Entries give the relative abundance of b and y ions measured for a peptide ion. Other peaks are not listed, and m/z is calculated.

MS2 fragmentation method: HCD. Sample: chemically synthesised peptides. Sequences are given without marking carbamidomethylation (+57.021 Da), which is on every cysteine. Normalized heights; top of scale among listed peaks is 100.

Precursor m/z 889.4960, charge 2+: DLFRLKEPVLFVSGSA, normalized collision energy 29
729.4294 (100) [b12 2+],
679.8952 (73) [b11 2+],
902.5094 (61) [b7],
229.1183 (49) [b2],
773.4669 (49) [b6],
844.9722 (49) [b15 2+],
1211.7147 (43) [b10],
1098.6306 (39) [b9],
772.9454 (38) [b13 2+],
376.1867 (33) [b3],
420.2089 (32) [y5],
606.3610 (29) [b10 2+],
831.9825 (25) [y15 2+],
801.4561 (24) [b14 2+],
321.1405 (23) [y4],
567.2773 (21) [y6],
876.4825 (21) [y9],
1358.7831 (21) [b11],
177.0870 (18) [y2],
532.2878 (18) [b4],
645.3719 (13) [b5],
549.8190 (10) [b9 2+]

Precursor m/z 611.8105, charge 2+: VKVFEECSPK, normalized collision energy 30
995.4503 (100) [y8],
896.3818 (67) [y7],
562.2762 (40) [y9 2+],
228.1707 (35) [b2],
327.2391 (18) [b3],
749.3134 (15) [y6],
620.2708 (10) [y5],
244.1656 (8) [y2],
491.2282 (7) [y4],
331.1976 (6) [y3],
147.1128 (4) [y1],
979.4553 (3) [b8],
1123.5452 (3) [y9],
474.3075 (1) [b4]

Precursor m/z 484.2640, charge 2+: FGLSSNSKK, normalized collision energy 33
650.3468 (100) [y6],
820.4523 (77) [y8],
205.0972 (39) [b2],
763.4308 (32) [y7],
563.3148 (30) [y5],
147.1128 (20) [y1],
410.7298 (13) [y8 2+],
275.2078 (10) [y2],
362.2398 (9) [y3],
382.2191 (9) [y7 2+],
476.2827 (8) [y4],
318.1812 (5) [b3],
325.6770 (3) [y6 2+],
405.2133 (2) [b4]

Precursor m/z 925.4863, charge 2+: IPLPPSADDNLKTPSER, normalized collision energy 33
763.8759 (100) [y14 2+],
715.3495 (26) [y13 2+],
1429.6918 (25) [y13],
1526.7445 (20) [y14],
211.1441 (18) [b2],
488.2463 (11) [y4],
1059.5430 (10) [y9],
944.5160 (9) [y8],
589.2940 (8) [y5],
175.1190 (6) [y1],
1332.6390 (6) [y12],
1639.8286 (5) [y15],
717.3890 (4) [y6],
820.4179 (4) [y15 2+],
830.4730 (4) [y7],
1174.5698 (4) [y10],
324.2282 (3) [b3],
666.8231 (3) [y12 2+],
1245.6069 (3) [y11]

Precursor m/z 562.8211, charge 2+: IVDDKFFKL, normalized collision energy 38
912.4825 (100) [y7],
260.1969 (91) [y2],
213.1598 (60) [b2],
1011.5510 (55) [y8],
407.2653 (46) [y3],
554.3337 (42) [y4],
682.4286 (39) [y5],
797.4556 (34) [y6],
132.1019 (26) [y1],
718.3770 (24) [b6],
328.1867 (11) [b3],
993.5404 (8) [b8],
865.4454 (7) [b7],
341.7180 (6) [y5 2+]

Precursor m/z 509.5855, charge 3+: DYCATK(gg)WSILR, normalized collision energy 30
488.3191 (100) [y4],
674.3984 (89) [y5],
624.8295 (27) [y9 2+],
401.2871 (26) [y3],
288.2030 (23) [y2],
279.0975 (20) [b2],
175.1190 (19) [y1],
439.1282 (16) [b3],
458.7718 (14) [y6 2+],
1017.5840 (14) [y7],
916.5363 (11) [y6],
544.8142 (7) [y8 2+],
337.7029 (4) [y5 2+],
611.2130 (4) [b5],
510.1653 (3) [b4],
853.3509 (3) [b6],
1088.6211 (3) [y8],
244.6632 (1) [y4 2+]

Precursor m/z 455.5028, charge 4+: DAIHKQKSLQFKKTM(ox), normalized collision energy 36
507.2853 (100) [y12 3+],
187.0713 (80) [b2],
544.9800 (38) [y13 3+],
456.2546 (24) [y7 2+],
691.8948 (22) [y11 2+],
523.2908 (18) [y4],
166.0532 (13) [y1],
395.1959 (13) [y3],
499.7706 (13) [y8 2+],
670.3593 (13) [y5],
267.1009 (11) [y2],
568.6590 (11) [y14 3+],
627.8474 (11) [y10 2+],
563.8181 (9) [y9 2+],
461.5990 (7) [y11 3+],
518.3035 (7) [b13 3+],
335.6833 (4) [y5 2+],
760.4243 (4) [y12 2+],
376.2145 (2) [y9 3+],
475.6051 (2) [b12 3+],
712.9041 (2) [b12 2+],
798.4178 (2) [y6]

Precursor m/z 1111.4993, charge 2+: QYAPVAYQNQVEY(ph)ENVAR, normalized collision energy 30
930.4198 (100) [y15 2+],
1301.5521 (86) [y10],
1059.4507 (83) [y8],
363.1663 (77) [b3],
960.3823 (62) [y7],
1592.6741 (49) [y12],
292.1292 (44) [b2],
831.3397 (44) [y6],
246.1561 (31) [y2],
1663.7112 (31) [y13],
559.2875 (16) [b5],
1859.8324 (13) [y15],
175.1190 (12) [y1],
459.2674 (12) [y4],
630.3246 (10) [b6],
965.9384 (10) [y16 2+]

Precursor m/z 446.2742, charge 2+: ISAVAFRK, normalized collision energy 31
778.4570 (100) [y7],
691.4250 (66) [y6],
521.3195 (64) [y4],
620.3879 (37) [y5],
389.7321 (21) [y7 2+],
201.1234 (19) [b2],
450.2823 (13) [y3],
310.6976 (12) [y5 2+],
346.2161 (10) [y6 2+],
272.1605 (7) [b3],
147.1128 (2) [y1],
261.1634 (2) [y4 2+],
303.2139 (2) [y2],
371.2289 (1) [b4]

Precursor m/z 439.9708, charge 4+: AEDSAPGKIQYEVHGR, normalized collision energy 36
888.4323 (100) [y7],
760.3737 (91) [y6],
369.1993 (78) [y3],
468.2677 (70) [y4],
1001.5163 (67) [y8],
642.3464 (55) [y11 2+],
597.3104 (53) [y5],
201.0870 (51) [b2],
232.1404 (48) [y2],
428.5667 (40) [y11 3+],
593.8200 (36) [y10 2+],
185.1033 (27) [y3 2+],
565.3093 (23) [y9 2+],
175.1190 (21) [y1],
234.6375 (13) [y4 2+],
501.2618 (12) [y8 2+],
1186.6327 (11) [y10],
316.1139 (9) [b3],
452.2457 (6) [y12 3+],
380.6905 (5) [y6 2+],
677.8649 (4) [y12 2+],
1129.6113 (4) [y9],
396.2158 (3) [y10 3+],
403.1460 (3) [b4],
444.7198 (2) [y7 2+]

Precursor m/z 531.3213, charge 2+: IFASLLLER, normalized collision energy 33
801.4828 (100) [y7],
730.4457 (32) [y6],
261.1598 (29) [b2],
948.5513 (29) [y8],
530.3297 (15) [y4],
643.4138 (9) [y5],
417.2456 (8) [y3],
175.1190 (7) [y1],
332.1969 (4) [b3],
304.1616 (3) [y2],
419.2289 (2) [b4]

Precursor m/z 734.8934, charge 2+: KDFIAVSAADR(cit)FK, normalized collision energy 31
965.5051 (100) [y9],
795.3995 (97) [y7],
294.1812 (92) [y2],
244.1292 (83) [b2],
674.3872 (65) [b6],
894.4680 (63) [y8],
575.3188 (58) [b5],
504.2816 (57) [b4],
391.1976 (56) [b3],
1018.5204 (28) [b10],
147.1128 (25) [y1],
451.2664 (25) [y3],
708.3675 (24) [y6],
1078.5891 (21) [y10],
1225.6576 (21) [y11],
637.3304 (20) [y5],
1340.6844 (18) [y12],
903.4935 (15) [b9],
566.2933 (14) [y4],
761.4192 (14) [b7],
832.4564 (12) [b8],
1175.6055 (4) [b11],
1322.6740 (4) [b12]

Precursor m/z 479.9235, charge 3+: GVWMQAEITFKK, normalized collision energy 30
836.4876 (100) [y7],
964.5462 (93) [y8],
641.3367 (70) [y10 2+],
548.2970 (67) [y9 2+],
523.3239 (66) [y4],
157.0972 (57) [b2],
147.1128 (52) [y1],
636.4079 (48) [y5],
1095.5867 (37) [y9],
765.4505 (33) [y6],
275.2078 (28) [y2],
422.2762 (28) [y3],
482.7767 (21) [y8 2+],
343.1765 (15) [b3],
262.1656 (11) [y4 2+],
318.7076 (5) [y5 2+]

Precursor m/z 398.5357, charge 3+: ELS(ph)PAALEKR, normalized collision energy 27
392.7374 (100) [y7 2+],
344.2110 (76) [y6 2+],
616.3777 (66) [y5],
432.2565 (52) [y3],
303.2139 (35) [y2],
308.6925 (31) [y5 2+],
687.4148 (28) [y6],
545.3406 (27) [y4],
273.1739 (25) [y4 2+],
175.1190 (16) [y1],
476.2366 (7) [y8 2+],
243.1339 (5) [b2],
216.6319 (3) [y3 2+],
784.4676 (3) [y7],
152.1106 (2) [y2 2+]